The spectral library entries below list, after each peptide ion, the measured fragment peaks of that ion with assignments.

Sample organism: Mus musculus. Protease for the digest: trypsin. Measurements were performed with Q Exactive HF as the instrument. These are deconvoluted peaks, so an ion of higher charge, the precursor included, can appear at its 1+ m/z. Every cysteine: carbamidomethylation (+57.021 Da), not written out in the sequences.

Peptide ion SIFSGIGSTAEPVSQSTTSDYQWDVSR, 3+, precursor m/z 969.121
m=169.133 h=13 [int(PV-CO)]
m=173.129 h=22 [a2]
m=175.119 h=15 [y1]
m=197.129 h=8 [int(PV)]
m=201.124 h=27 [b2]
m=216.098 h=25 [int(SQ)]
m=235.108 h=6 [int(FS)]
m=262.151 h=51 [y2]
m=284.160 h=9 [int(PVS)]
m=327.167 h=12
m=361.219 h=39 [y3]
m=412.220 h=26 [int(PVSQ)]
m=430.172 h=6 [int(QWD)]
m=456.223 h=6
m=474.235 h=32 [b5-H2O]
m=476.247 h=58 [y4]
m=492.247 h=12 [b5]
m=514.215 h=40
m=605.332 h=17 [b6]
m=662.324 h=45 [y5]
m=703.327 h=8
m=790.385 h=31 [y6]
m=910.418 h=7
m=928.429 h=37 [y16++]
m=953.446 h=64 [y7]
m=1050.507 h=17 [b11]
m=1068.478 h=78 [y8]
m=1155.508 h=100 [y9]
m=1256.557 h=97 [y10]
m=1357.616 h=34
m=1358.598 h=16
m=1408.609 h=7
m=1425.757 h=6
m=1444.637 h=92 [y12]
m=1659.728 h=44 [y14]
m=1855.838 h=10 [y16]
m=2556.100 h=8
m=2585.891 h=7
m=2592.911 h=6
m=2625.871 h=9
Assignment confidence: 99%